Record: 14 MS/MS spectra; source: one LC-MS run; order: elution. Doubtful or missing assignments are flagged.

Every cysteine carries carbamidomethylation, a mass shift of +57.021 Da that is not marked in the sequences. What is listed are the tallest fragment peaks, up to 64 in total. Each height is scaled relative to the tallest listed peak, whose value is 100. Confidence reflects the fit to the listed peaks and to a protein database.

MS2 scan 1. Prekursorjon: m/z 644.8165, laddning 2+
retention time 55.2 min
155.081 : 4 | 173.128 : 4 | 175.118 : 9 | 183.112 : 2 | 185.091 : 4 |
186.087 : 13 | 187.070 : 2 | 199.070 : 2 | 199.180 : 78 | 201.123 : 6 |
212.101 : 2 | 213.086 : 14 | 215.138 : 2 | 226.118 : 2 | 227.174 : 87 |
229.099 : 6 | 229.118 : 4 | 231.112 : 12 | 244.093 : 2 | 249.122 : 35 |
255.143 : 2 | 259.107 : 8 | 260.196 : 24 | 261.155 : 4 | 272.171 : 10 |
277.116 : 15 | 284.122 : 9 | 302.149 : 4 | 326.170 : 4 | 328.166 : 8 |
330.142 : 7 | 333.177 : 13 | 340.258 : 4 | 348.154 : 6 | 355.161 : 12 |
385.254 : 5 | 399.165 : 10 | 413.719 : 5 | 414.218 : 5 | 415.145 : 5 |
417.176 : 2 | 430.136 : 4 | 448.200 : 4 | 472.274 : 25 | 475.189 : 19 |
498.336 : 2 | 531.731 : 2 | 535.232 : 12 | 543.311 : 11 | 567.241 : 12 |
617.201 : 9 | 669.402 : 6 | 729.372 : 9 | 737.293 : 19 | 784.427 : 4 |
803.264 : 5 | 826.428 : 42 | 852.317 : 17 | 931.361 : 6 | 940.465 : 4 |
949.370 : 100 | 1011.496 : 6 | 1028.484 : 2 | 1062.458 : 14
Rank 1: EFANPGEAPDIK isolated at M+1
Conf.: 99%
Assignments: 249.122 = a2, 259.107 = b2-18, 260.196 = y2, 277.116 = b2, 284.122 = int. PGE, 326.170 = int. PDI, 328.166 = y6-17^2, 330.142 = b3-18, 348.154 = b3, 355.161 = int. PGEA, 413.719 = y8^2, 414.218 = y8^2 13C, 472.274 = y4, 543.311 = y5, 567.241 = int. PGEAPD, 729.372 = y7, 826.428 = y8, 940.465 = y9, 1011.496 = y10

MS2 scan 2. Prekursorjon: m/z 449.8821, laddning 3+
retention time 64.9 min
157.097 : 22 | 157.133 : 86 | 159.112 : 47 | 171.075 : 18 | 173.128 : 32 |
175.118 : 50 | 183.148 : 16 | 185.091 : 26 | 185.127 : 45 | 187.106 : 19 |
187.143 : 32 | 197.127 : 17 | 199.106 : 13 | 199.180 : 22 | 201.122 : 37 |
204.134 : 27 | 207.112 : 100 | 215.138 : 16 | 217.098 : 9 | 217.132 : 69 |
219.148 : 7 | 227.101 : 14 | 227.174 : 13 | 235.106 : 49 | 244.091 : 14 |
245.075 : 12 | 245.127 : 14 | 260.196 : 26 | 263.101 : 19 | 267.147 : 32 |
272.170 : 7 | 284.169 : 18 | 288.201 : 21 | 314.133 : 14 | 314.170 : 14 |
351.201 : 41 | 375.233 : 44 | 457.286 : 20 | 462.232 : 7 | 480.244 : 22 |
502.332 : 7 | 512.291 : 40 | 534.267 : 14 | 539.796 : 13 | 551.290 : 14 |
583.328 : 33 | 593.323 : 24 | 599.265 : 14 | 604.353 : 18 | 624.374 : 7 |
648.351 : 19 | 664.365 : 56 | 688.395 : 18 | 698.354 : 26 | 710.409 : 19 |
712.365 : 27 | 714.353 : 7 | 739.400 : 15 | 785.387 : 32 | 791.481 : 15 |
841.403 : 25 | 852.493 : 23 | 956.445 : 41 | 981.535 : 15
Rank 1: PFFDEEAHSIR
Conf.: 99%
Assignments: 175.118 = y1, 217.132 = a2, 245.127 = b2, 288.201 = y2, 375.233 = y3, 512.291 = y4, 583.328 = y5, 712.365 = y6, 956.445 = y8

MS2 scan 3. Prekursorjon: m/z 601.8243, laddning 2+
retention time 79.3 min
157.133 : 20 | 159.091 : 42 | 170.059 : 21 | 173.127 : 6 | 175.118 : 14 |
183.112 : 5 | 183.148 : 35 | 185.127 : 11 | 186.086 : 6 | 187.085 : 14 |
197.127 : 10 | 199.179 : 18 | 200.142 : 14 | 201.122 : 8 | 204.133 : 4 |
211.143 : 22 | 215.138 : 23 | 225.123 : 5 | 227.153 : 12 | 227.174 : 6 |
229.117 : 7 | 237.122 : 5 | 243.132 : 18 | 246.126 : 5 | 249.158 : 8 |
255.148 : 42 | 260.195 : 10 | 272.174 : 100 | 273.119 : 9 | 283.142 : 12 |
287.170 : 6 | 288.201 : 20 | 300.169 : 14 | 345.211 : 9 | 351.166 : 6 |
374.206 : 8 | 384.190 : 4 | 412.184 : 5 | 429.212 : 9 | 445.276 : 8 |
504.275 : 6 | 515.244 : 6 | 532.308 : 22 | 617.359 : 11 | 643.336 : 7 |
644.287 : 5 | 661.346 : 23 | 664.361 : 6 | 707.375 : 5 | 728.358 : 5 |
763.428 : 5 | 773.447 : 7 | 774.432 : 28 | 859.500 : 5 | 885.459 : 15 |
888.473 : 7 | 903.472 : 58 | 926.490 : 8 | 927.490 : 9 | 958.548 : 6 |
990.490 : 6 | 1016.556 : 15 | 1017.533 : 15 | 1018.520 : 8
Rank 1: ALEDGVLTDIR isolated at M+1
Conf.: 90%
Assignments: 157.133 = a2, 175.118 = y1, 185.127 = b2, 288.201 = y2, 504.275 = y4, 617.359 = y5, 773.447 = y7, 888.473 = y8

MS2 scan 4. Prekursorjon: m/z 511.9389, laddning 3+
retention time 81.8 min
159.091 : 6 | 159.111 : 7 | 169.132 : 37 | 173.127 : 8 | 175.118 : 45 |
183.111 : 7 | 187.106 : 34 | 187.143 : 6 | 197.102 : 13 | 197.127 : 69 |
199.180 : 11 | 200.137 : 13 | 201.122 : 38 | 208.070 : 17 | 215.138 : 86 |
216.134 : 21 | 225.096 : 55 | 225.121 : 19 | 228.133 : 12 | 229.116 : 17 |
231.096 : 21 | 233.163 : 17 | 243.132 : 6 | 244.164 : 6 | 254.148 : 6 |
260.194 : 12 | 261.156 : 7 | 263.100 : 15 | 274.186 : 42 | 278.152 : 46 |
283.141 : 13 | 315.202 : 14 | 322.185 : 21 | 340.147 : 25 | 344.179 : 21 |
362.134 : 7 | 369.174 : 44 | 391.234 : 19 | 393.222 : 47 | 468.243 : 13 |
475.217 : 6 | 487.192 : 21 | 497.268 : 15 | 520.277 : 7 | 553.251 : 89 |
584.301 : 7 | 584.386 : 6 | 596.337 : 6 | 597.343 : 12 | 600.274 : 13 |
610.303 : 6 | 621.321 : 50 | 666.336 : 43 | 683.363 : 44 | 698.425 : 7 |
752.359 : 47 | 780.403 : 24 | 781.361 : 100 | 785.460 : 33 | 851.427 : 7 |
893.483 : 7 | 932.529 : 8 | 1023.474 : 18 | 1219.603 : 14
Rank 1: SHFDLFSNLRPAK isolated at M+2
Conf.: 90%
Assignments: 197.102 = a2, 200.137 = y2-18, 201.122 = y2-17, 225.096 = b2, 315.202 = y3, 487.192 = b4, 584.386 = y5, 600.274 = b5, 698.425 = y6, 785.460 = y7, 932.529 = y8

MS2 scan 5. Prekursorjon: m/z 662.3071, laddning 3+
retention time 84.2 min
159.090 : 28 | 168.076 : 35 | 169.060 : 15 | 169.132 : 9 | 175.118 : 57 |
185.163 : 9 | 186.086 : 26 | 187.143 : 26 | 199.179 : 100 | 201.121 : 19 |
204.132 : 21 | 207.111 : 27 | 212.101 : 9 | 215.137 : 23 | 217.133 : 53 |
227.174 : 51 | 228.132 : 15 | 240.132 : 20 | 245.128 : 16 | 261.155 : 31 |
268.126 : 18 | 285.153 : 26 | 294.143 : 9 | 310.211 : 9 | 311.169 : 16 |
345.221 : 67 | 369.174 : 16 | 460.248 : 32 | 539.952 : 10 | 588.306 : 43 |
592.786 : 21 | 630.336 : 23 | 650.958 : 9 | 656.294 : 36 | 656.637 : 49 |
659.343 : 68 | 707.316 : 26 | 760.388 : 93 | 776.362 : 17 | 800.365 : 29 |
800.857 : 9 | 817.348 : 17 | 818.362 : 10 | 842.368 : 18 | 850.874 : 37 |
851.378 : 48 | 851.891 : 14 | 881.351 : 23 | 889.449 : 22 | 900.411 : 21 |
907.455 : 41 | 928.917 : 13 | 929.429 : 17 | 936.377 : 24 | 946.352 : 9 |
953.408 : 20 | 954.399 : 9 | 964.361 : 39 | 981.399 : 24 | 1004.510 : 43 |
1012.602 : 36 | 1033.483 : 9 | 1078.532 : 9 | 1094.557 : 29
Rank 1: QGVTWNDGTPFTAQDVAR with a sodium ion in place of a proton (+21.982 Da) (unlocalised)
Conf.: 90%
Assignments: 159.090 = imm(W), 168.076 = b2-18, 169.060 = b2-17, 175.118 = y1, 186.086 = b2, 201.121 = int. VT, 217.133 = int. PF-28, 245.128 = int. PF, 268.126 = b3-17, 285.153 = b3, 345.221 = y3, 369.174 = b4-17, 460.248 = y4, 588.306 = y5, 656.294 = precursor-18^3, 659.343 = y6, 707.316 = y13^2, 760.388 = y7, 842.368 = y15-17^2, 850.874 = y15^2, 851.378 = y15^2 13C, 889.449 = y8-18, 900.411 = y16^2, 907.455 = y8, 928.917 = y17^2, 964.361 = b9-17, 981.399 = b9, 1004.510 = y9

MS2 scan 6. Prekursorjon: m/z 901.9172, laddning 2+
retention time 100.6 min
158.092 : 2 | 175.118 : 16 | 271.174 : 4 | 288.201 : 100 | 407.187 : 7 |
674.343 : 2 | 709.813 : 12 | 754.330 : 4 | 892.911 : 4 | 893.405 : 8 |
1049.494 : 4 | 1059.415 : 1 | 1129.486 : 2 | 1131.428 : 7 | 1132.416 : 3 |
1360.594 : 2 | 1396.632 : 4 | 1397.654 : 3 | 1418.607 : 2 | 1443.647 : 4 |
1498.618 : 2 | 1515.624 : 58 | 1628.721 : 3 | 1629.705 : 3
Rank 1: GVIDAFEFNNPSSDLR with a sodium ion in place of a proton (+21.982 Da) (unlocalised)
Conf.: 40%
Assignments: 158.092 = y1-17, 175.118 = y1, 271.174 = y2-17, 288.201 = y2, 407.187 = b4, 674.343 = y6, 754.330 = b7, 892.911 = precursor-18^2, 893.405 = precursor-17^2, 1049.494 = y9, 1129.486 = b10, 1396.632 = y12, 1515.624 = b14, 1628.721 = b15, 1629.705 = y14-17

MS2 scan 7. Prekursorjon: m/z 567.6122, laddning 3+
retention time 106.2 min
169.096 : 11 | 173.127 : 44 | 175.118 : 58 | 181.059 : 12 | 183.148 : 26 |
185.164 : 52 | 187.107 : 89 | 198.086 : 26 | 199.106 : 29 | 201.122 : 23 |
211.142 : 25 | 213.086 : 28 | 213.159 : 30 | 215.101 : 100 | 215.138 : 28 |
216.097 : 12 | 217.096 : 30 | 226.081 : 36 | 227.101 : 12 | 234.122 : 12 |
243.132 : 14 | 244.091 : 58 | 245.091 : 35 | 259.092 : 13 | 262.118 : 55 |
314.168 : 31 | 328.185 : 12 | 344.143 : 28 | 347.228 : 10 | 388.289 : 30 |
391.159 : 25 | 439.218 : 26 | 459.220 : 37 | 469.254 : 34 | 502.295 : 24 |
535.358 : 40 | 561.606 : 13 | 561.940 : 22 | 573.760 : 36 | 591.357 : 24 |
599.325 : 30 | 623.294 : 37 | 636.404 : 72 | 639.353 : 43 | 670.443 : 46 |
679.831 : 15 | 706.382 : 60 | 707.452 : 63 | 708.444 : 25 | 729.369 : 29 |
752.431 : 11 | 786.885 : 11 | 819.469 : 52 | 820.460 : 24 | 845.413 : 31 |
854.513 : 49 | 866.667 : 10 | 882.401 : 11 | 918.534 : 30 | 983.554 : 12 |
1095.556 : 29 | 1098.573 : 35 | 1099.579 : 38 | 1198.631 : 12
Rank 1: QDVLVIEPNSDFFR plus a sodium ion in place of a proton (+21.982 Da), site not determined
Conf.: 90%
Assignments: 175.118 = y1, 216.097 = a2, 226.081 = b2-18, 244.091 = b2, 439.218 = b4-17, 469.254 = y3, 561.606 = precursor-18^3, 561.940 = precursor-17^3, 573.760 = y9^2, 623.294 = y10^2, 679.831 = y11^2, 729.369 = y12^2, 786.885 = y13^2, 882.401 = y7

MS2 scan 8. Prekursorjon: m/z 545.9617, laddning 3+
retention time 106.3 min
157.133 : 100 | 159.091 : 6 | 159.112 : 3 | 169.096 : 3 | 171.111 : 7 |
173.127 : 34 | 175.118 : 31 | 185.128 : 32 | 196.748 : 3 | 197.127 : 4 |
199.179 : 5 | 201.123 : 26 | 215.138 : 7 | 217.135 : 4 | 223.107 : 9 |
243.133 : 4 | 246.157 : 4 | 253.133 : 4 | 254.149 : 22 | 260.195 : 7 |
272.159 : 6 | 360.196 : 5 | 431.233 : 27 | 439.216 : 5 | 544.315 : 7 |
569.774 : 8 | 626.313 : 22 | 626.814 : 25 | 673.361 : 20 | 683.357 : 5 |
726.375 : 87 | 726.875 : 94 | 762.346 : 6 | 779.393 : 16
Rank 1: AISIIGLSADEIANAR, carrying a sodium ion in place of a proton (+21.982 Da) at an undetermined site
Conf.: 90%
Assignments: 157.133 = a2, 171.111 = int. IG, 173.127 = int. IS-28, 175.118 = y1, 185.128 = b2, 201.123 = int. IS, 215.138 = int. EI-28, 243.133 = int. EI, 246.157 = y2, 254.149 = b3-18, 272.159 = b3, 360.196 = y3, 431.233 = y4, 544.315 = y5, 569.774 = y11^2, 626.313 = y12^2, 626.814 = y12^2 13C, 673.361 = y6, 726.375 = y14^2, 726.875 = y14^2 13C

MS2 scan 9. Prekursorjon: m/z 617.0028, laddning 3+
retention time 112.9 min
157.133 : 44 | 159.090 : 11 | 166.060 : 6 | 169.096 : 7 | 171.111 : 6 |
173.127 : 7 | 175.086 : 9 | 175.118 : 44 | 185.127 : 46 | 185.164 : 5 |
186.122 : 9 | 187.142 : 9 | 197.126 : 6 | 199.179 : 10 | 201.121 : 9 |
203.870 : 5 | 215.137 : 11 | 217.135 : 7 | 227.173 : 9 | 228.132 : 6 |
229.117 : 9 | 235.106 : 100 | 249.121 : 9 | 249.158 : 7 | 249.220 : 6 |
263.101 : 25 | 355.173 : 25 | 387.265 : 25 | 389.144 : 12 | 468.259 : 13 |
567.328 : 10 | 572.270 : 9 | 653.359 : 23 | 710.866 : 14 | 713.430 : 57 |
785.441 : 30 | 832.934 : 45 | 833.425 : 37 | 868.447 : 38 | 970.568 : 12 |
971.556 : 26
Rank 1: unknown

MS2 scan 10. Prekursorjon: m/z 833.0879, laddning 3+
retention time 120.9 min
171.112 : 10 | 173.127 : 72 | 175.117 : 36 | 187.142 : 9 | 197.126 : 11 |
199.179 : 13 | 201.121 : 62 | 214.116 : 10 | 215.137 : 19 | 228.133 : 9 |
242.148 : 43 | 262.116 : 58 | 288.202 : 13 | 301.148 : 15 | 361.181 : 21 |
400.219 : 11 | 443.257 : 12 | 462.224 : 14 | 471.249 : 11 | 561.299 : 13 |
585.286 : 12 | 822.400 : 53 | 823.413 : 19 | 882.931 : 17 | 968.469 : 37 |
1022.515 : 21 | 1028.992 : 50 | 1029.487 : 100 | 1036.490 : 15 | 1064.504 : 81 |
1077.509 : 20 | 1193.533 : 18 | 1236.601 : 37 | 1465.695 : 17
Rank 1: AGLQAGDIISEINGNSLSGFNELR and a sodium ion in place of a proton (+21.982 Da), position not fixed by the fragments
Conf.: 40%
Assignments: 175.117 = y1, 242.148 = b3, 288.202 = y2, 400.219 = y3-17, 822.400 = y7, 1022.515 = y9, 1028.992 = y19^2, 1029.487 = y19^2 13C, 1064.504 = y20^2, 1077.509 = b11

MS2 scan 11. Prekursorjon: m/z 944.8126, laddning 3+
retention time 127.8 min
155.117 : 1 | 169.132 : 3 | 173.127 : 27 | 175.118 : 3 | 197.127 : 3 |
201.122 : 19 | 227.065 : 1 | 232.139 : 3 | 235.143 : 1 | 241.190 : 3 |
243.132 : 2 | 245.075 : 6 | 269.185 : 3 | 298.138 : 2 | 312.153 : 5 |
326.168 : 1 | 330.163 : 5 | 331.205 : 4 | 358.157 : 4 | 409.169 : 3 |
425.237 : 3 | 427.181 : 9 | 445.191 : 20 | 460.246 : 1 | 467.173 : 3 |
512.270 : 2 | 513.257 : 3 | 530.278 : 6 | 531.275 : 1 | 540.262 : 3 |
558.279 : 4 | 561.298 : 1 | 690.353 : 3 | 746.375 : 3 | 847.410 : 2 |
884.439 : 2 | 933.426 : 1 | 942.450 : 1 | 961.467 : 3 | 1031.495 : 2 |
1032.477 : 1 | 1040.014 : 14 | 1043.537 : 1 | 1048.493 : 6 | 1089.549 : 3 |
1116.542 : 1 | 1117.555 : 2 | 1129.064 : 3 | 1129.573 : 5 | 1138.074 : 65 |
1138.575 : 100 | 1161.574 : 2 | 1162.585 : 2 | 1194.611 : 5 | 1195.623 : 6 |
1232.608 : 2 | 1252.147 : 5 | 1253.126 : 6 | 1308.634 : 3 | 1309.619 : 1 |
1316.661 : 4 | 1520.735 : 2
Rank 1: SIEDLPVPVDILSAEALSNTGQTEVGR and a sodium ion in place of a proton (+21.982 Da), position not fixed by the fragments
Conf.: 90%
Assignments: 169.132 = int. PV-28, 173.127 = a2, 175.118 = y1, 197.127 = int. PV, 201.122 = b2, 227.065 = int. ED-18, 232.139 = y2, 243.132 = int. IE, 245.075 = int. ED, 312.153 = b3-18, 326.168 = int. DLP, 330.163 = b3, 331.205 = y3, 358.157 = int. IED, 425.237 = int. DLPV, 427.181 = b4-18, 445.191 = b4, 460.246 = y4, 530.278 = a5, 540.262 = b5-18, 558.279 = b5, 561.298 = y5, 746.375 = y7, 847.410 = y8, 884.439 = y17^2, 961.467 = y9, 1031.495 = y20-17^2, 1040.014 = y20^2, 1048.493 = y10, 1089.549 = y21^2, 1129.064 = y22-18^2, 1129.573 = y22-17^2, 1138.074 = y22^2, 1138.575 = y22^2 13C, 1161.574 = y11, 1162.585 = y11 13C, 1194.611 = y23^2, 1232.608 = y12, 1316.661 = y25^2

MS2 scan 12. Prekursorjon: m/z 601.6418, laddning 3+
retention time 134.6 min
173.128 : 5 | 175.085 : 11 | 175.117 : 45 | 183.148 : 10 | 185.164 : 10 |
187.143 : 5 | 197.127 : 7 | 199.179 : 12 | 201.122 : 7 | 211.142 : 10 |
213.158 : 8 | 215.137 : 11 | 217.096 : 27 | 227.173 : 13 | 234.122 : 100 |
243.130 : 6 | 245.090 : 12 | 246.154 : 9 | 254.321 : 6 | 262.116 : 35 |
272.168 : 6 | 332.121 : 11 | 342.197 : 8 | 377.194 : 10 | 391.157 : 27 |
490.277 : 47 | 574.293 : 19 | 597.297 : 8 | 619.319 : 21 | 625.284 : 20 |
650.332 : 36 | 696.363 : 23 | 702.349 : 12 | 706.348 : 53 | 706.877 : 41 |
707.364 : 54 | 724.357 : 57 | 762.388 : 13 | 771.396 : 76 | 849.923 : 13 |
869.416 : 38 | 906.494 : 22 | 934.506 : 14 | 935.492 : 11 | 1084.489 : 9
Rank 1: unknown

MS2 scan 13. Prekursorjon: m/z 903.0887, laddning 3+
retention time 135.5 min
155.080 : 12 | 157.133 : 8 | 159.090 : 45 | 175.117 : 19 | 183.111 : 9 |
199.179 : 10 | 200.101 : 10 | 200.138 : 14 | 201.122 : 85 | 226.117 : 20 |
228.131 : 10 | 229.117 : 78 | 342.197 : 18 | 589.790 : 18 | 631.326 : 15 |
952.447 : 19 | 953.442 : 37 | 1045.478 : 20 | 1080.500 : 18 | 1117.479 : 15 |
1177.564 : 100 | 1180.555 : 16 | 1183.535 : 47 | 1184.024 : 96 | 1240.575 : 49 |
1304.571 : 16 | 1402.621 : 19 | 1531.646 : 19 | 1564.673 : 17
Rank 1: DIIFENAYEWVQPGASSFGVNWR with a sodium ion in place of a proton (+21.982 Da); the site is not settled
Conf.: 40%
Assignments: 155.080 = int. PG, 159.090 = imm(W), 175.117 = y1, 200.138 = int. VQ-28, 201.122 = a2, 226.117 = int. QP, 228.131 = int. VQ, 229.117 = b2, 342.197 = b3, 631.326 = y5, 952.447 = y8, 1045.478 = y18^2, 1080.500 = y10, 1117.479 = b9, 1177.564 = y11, 1183.535 = y20^2, 1402.621 = b11

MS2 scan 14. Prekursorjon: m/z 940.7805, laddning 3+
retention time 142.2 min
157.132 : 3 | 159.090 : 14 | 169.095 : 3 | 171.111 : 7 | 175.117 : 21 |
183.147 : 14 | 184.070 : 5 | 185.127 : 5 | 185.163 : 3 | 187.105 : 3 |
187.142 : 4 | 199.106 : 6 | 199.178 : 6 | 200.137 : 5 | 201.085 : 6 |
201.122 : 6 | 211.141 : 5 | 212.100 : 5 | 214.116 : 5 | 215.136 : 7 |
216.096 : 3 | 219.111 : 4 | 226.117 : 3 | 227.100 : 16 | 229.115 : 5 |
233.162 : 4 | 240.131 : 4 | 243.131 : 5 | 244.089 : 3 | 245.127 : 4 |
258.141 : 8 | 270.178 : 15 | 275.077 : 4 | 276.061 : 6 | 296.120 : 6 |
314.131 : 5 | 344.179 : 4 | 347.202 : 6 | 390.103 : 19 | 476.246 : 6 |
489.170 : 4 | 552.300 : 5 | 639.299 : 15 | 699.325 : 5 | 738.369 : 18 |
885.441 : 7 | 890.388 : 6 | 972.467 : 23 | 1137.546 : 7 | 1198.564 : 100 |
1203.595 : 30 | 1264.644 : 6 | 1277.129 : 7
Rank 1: AVSMWNFAIVNCDLPESFVYEATR isolated at M+1
Conf.: 85%
Assignments: 157.132 = int. AI-28, 159.090 = imm(W), 169.095 = int. VS-18, 171.111 = b2, 175.117 = y1, 183.147 = int. LP-28, 185.127 = int. AI, 187.105 = int. VS, 199.106 = int. PE-28, 201.085 = int. EA, 201.122 = int. DL-28, 211.141 = int. LP, 214.116 = int. VN, 219.111 = int. FA, 227.100 = int. PE, 229.115 = int. DL, 240.131 = b3-18, 258.141 = b3, 275.077 = int. NC, 276.061 = int. CD, 296.120 = int. PES-18, 314.131 = int. PES, 347.202 = y3, 390.103 = int. NCD, 476.246 = y4, 489.170 = int. VNCD, 639.299 = y5, 738.369 = y6, 885.441 = y7, 890.388 = b8-17, 972.467 = y8, 1198.564 = y10

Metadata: Enzyme used for proteolysis: trypsin. Instrument | Q Exactive.